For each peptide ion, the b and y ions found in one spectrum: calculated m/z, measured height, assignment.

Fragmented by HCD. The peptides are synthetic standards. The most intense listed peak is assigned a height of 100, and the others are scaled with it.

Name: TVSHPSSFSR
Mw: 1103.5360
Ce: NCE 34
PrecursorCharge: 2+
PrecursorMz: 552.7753
mzs: [175.119, 201.123, 262.151, 288.155, 409.219, 425.214, 496.251, 502.251, 522.267]
intensities: [100, 21, 13, 52, 20, 7, 36, 5, 9]
assignment: ["y(1)", "b(2)", "y(2)", "b(3)", "y(3)", "b(4)", "y(4)", "y(9)++", "b(5)"]

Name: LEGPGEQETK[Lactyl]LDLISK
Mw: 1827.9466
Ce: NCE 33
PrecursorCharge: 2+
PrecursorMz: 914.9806
mzs: [147.113, 234.145, 243.134, 300.155, 347.229, 397.208, 454.230, 460.313, 575.340, 583.272, 688.424, 711.331, 765.406, 793.917, 840.373, 858.439, 888.540, 941.421, 989.588, 1118.630, 1141.537, 1246.689, 1369.648, 1375.731, 1432.753, 1482.732, 1529.806, 1586.827]
intensities: [20, 100, 18, 11, 34, 4, 3, 35, 39, 6, 33, 5, 49, 46, 2, 2, 24, 4, 45, 44, 5, 39, 7, 10, 18, 2, 6, 11]
assignment: ["y(1)", "y(2)", "b(2)", "b(3)", "y(3)", "b(4)", "b(5)", "y(4)", "y(5)", "b(6)", "y(6)", "b(7)", "y(13)++", "y(14)++", "b(8)", "y(15)++", "y(7)", "b(9)", "y(8)", "y(9)", "b(10)", "y(10)", "b(12)", "y(11)", "y(12)", "b(13)", "y(13)", "y(14)"]

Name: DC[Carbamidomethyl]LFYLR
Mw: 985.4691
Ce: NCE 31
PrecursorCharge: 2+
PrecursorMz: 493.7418
mzs: [175.119, 276.065, 288.203, 356.213, 389.149, 436.228, 451.266, 536.217, 598.335, 711.419, 871.449]
intensities: [37, 67, 12, 1, 8, 1, 48, 1, 100, 99, 3]
assignment: ["y(1)", "b(2)", "y(2)", "y(5)++", "b(3)", "y(6)++", "y(3)", "b(4)", "y(4)", "y(5)", "y(6)"]

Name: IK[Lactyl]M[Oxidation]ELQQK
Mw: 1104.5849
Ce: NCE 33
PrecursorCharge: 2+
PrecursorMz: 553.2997
mzs: [147.113, 275.171, 314.207, 403.230, 461.243, 496.758, 516.314, 590.285, 645.357, 703.370, 792.392, 831.428, 992.508]
intensities: [27, 16, 54, 12, 7, 45, 22, 23, 33, 7, 100, 3, 74]
assignment: ["y(1)", "y(2)", "b(2)", "y(3)", "b(3)", "y(7)++", "y(4)", "b(4)", "y(5)", "b(5)", "y(6)", "b(6)", "y(7)"]

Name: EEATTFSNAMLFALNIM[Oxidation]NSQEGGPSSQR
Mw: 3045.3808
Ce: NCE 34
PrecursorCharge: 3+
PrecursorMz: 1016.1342
mzs: [175.119, 259.092, 303.178, 330.130, 390.210, 574.294, 631.316, 688.337, 817.380, 817.384, 945.438, 951.405, 1032.470, 1146.513, 1195.530, 1293.549, 1406.633, 1520.676, 1633.760]
intensities: [83, 23, 28, 12, 28, 54, 44, 100, 59, 59, 48, 23, 48, 85, 22, 42, 13, 26, 18]
assignment: ["y(1)", "b(2)", "y(2)", "b(3)", "y(3)", "y(5)", "y(6)", "y(7)", "y(8)", "y(15)++", "y(9)", "b(9)", "y(10)", "y(11)", "b(11)", "y(12)", "y(13)", "y(14)", "y(15)"]

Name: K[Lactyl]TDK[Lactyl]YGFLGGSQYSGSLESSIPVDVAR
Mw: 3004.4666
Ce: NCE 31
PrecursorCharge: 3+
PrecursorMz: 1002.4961
mzs: [175.119, 246.156, 280.164, 302.171, 328.690, 345.224, 417.198, 460.251, 549.279, 606.301, 617.314, 656.373, 769.457, 780.377, 790.402, 856.489, 943.521, 984.467, 1072.563, 1097.551, 1175.558, 1185.647, 1272.679, 1329.701, 1416.733, 1579.796]
intensities: [35, 4, 4, 18, 8, 19, 1, 2, 7, 6, 3, 100, 25, 23, 4, 18, 26, 11, 34, 19, 3, 17, 7, 9, 10, 2]
assignment: ["y(1)", "y(2)", "y(5)++", "b(2)", "y(6)++", "y(3)", "b(3)", "y(4)", "b(8)++", "b(10)++", "b(4)", "y(6)", "y(7)", "b(5)", "y(15)++", "y(8)", "y(9)", "b(7)", "y(10)", "b(8)", "b(21)++", "y(11)", "y(12)", "y(13)", "y(14)", "y(15)"]

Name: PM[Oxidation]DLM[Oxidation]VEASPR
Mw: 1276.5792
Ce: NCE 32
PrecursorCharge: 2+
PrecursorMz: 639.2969
mzs: [175.119, 245.095, 272.172, 359.204, 360.122, 430.241, 459.739, 559.283, 620.242, 658.352, 805.387, 848.353, 918.471, 1006.422, 1033.498, 1180.534]
intensities: [100, 49, 27, 13, 35, 28, 6, 40, 9, 38, 19, 1, 1, 3, 31, 14]
assignment: ["y(1)", "b(2)", "y(2)", "y(3)", "b(3)", "y(4)", "y(8)++", "y(5)", "b(5)", "y(6)", "y(7)", "b(7)", "y(8)", "b(9)", "y(9)", "y(10)"]

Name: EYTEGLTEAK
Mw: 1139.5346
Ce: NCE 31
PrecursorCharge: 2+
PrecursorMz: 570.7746
mzs: [147.113, 218.150, 281.166, 293.113, 347.193, 374.198, 394.161, 424.722, 448.240, 523.203, 561.324, 580.225, 618.346, 693.309, 747.388, 794.357, 848.436, 923.399, 1011.499]
intensities: [22, 44, 1, 18, 15, 1, 2, 5, 45, 1, 13, 1, 100, 1, 44, 1, 68, 1, 4]
assignment: ["y(1)", "y(2)", "y(5)++", "b(2)", "y(3)", "y(7)++", "b(3)", "y(8)++", "y(4)", "b(4)", "y(5)", "b(5)", "y(6)", "b(6)", "y(7)", "b(7)", "y(8)", "b(8)", "y(9)"]

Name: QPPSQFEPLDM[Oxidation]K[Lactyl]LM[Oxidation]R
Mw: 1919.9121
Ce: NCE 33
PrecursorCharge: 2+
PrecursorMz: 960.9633
mzs: [175.119, 226.119, 322.154, 410.203, 435.238, 554.280, 635.354, 782.390, 897.417, 1010.501, 1107.554, 1236.596, 1383.665]
intensities: [29, 4, 9, 11, 13, 8, 5, 12, 20, 7, 100, 25, 27]
assignment: ["y(1)", "b(2)", "y(2)", "b(4)", "y(3)", "y(8)++", "y(4)", "y(5)", "y(6)", "y(7)", "y(8)", "y(9)", "y(10)"]

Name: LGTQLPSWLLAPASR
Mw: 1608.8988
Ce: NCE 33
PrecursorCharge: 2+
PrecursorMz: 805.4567
mzs: [171.113, 175.119, 272.160, 400.219, 430.241, 501.278, 513.303, 614.362, 727.446, 913.525, 1000.557, 1097.610, 1210.694, 1338.753]
intensities: [3, 5, 2, 11, 15, 10, 5, 8, 8, 4, 6, 100, 10, 2]
assignment: ["b(2)", "y(1)", "b(3)", "b(4)", "y(4)", "y(5)", "b(5)", "y(6)", "y(7)", "y(8)", "y(9)", "y(10)", "y(11)", "y(12)"]

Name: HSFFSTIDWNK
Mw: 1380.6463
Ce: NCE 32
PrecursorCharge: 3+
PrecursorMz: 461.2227
mzs: [147.113, 224.121, 225.098, 261.156, 338.177, 354.161, 372.167, 432.217, 447.235, 519.235, 562.262, 606.267, 618.278, 675.346, 707.315, 776.394, 863.426]
intensities: [21, 1, 13, 10, 1, 3, 11, 100, 8, 6, 17, 2, 1, 9, 2, 1, 1]
assignment: ["y(1)", "y(3)++", "b(2)", "y(2)", "y(5)++", "b(6)++", "b(3)", "y(7)++", "y(3)", "b(4)", "y(4)", "b(5)", "b(10)++", "y(5)", "b(6)", "y(6)", "y(7)"]

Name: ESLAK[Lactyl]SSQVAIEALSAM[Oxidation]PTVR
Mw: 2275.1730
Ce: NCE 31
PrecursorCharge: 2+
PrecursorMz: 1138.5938
mzs: [175.119, 217.082, 274.187, 330.166, 375.235, 401.203, 472.288, 601.319, 602.324, 619.323, 658.341, 688.351, 690.360, 750.401, 775.383, 777.392, 890.476, 903.442, 938.496, 961.514, 1002.510, 1051.538, 1073.547, 1090.556, 1186.631, 1203.640, 1274.677, 1373.746, 1499.795, 1501.804, 1586.827, 1588.836, 1657.864, 1675.868, 1804.900, 1875.984]
intensities: [49, 21, 2, 39, 1, 35, 100, 42, 11, 33, 1, 19, 24, 2, 3, 67, 41, 25, 1, 49, 28, 4, 9, 67, 9, 27, 93, 30, 4, 17, 2, 31, 3, 40, 1, 4]
assignment: ["y(1)", "b(2)", "y(2)", "b(3)", "y(3)", "b(4)", "y(4)", "b(5)", "y(11)++", "y(5)", "b(12)++", "b(6)", "y(6)", "b(14)++", "b(7)", "y(7)", "y(8)", "b(8)", "y(17)++", "y(9)", "b(9)", "b(20)++", "b(10)", "y(10)", "b(11)", "y(11)", "y(12)", "y(13)", "b(14)", "y(14)", "b(15)", "y(15)", "b(16)", "y(16)", "b(17)", "y(17)"]